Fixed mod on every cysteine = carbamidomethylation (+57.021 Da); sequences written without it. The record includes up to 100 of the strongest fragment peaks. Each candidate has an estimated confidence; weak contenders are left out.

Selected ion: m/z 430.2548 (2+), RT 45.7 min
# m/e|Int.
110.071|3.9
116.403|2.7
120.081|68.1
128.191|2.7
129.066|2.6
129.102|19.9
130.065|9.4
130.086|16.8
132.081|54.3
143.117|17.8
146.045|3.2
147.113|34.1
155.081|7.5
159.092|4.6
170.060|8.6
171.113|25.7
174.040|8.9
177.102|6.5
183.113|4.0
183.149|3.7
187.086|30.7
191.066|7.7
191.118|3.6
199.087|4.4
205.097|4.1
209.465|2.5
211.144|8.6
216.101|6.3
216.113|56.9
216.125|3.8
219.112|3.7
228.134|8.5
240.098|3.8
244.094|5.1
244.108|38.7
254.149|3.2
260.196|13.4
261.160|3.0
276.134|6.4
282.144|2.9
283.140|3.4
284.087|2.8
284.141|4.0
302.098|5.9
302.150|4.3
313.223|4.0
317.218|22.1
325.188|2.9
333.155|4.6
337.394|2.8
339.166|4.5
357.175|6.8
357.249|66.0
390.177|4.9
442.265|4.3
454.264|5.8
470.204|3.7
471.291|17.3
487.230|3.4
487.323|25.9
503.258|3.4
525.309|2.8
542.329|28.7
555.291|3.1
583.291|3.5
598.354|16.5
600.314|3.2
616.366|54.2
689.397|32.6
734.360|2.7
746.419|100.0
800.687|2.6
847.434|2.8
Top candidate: LGFANPLK, probability 99%
Mods: none
Mass error: -1.5 ppm
Explained intensity: 52%
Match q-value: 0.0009
Observed mass: 858.495 Da
Peak annotations:
y7	746.419
imm. F	120.081
y3	357.249
y1	147.113
y6	689.397
y5	542.329
b2	171.113
y1-H2O	129.102
a2	143.117
y4	471.291
y1-NH3	130.086
y2	260.196
int. PL	211.144
int. GF-CO	177.102
int. GFA	276.134
y4-NH3	454.264
int. GFAN	390.177
int. FAN	333.155
int. GF	205.097
int. FA	219.112
int. PL-CO	183.149
int. FA-CO	191.118
b6-NH3	583.291
b5	503.258
int. ANP	283.140
b6	600.314
int. NPL	325.188

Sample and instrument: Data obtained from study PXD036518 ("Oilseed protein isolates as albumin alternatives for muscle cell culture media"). Experimental condition: organism: Brassica napus; material: rapeseed protein isolate; extract: alkaline extraction, acid precipitation, soluble at pH 7.2, ultrafiltration 3 kDa. Proteins were cut into peptides with trypsin. The fragmentation method was HCD, and the measurements were made on Orbitrap Exploris 480.